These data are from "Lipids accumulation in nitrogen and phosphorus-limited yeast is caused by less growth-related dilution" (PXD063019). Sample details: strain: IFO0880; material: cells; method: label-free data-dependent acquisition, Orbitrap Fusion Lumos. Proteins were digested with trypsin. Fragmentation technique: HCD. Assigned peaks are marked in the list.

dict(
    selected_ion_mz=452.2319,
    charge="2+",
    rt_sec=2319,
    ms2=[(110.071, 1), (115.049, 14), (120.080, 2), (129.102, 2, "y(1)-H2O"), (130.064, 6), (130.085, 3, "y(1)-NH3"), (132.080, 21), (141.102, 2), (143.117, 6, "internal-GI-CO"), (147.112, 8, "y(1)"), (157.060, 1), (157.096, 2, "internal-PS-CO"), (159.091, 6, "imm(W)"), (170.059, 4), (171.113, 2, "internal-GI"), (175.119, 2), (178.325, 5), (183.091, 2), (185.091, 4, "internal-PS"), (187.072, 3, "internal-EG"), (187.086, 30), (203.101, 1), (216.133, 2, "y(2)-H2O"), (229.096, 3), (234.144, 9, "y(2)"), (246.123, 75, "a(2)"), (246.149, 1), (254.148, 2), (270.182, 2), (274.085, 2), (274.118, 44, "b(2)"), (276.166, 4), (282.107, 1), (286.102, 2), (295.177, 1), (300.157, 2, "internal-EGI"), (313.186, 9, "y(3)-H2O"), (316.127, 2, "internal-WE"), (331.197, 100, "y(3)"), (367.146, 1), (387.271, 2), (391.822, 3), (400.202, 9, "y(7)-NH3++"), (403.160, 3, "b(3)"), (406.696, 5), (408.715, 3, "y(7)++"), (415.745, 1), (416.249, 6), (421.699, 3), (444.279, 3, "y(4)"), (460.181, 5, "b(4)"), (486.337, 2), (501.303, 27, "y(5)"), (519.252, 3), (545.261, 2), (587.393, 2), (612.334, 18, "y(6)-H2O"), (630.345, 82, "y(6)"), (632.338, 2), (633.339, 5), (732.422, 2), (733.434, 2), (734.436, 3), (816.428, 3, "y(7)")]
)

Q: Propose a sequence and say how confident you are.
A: SWEGIPSK - 99%

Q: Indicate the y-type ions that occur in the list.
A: y1, y2, y3, y4, y5, y6 and y7.

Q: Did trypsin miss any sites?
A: No site was missed.